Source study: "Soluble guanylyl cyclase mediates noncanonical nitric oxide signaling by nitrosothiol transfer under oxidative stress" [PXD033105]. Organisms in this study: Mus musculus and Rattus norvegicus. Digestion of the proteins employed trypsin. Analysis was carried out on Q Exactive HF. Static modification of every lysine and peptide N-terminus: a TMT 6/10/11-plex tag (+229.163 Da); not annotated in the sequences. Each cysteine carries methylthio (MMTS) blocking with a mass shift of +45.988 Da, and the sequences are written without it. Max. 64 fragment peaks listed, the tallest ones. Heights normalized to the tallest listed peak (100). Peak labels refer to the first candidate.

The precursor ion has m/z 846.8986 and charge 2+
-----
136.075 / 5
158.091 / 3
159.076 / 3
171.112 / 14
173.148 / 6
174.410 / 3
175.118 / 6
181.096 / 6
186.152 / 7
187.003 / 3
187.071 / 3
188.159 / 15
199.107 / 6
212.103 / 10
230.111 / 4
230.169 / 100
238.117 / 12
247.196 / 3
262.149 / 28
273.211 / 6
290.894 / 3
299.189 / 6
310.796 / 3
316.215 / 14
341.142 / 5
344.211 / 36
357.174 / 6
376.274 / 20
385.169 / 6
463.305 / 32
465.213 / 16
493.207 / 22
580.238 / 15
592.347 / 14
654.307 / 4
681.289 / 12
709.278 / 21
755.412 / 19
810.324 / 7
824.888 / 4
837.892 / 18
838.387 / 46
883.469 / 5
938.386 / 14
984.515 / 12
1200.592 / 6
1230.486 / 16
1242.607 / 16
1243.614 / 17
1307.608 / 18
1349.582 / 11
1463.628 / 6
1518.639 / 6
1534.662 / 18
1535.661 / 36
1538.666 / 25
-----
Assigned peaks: y_1 at 376.274, y_2 at 463.305, y_3 at 592.347, y_4 at 755.412, y_5 at 883.469, y_6 at 984.515, y_8 at 1200.592, y_9 at 1349.582, b_1 at 344.211, b_2 at 493.207, b_3 at 580.238, b_4 at 709.278, b_5 at 810.324, b_6 at 938.386, b_8 at 1230.486, a_1 at 316.215, a_2 at 465.213, a_4 at 681.289, precursor-H2O++ at 837.892, precursor-NH3++ at 838.387, internal TQ-H2O at 212.103, internal TQ at 230.111, immonium Y at 136.075, intact tag at 230.169
Likeliest peptide: NCSETQYESK - 0.99
Modifications: only the fixed ones
Formula: C64[13C]8H115N15[15N]2O25S2
Calculated monoisotopic mass: 1691.7901 Da
Error: -4.4 ppm
Backbone bonds with an ion: 9 of 9
Observed mass: 1691.783 Da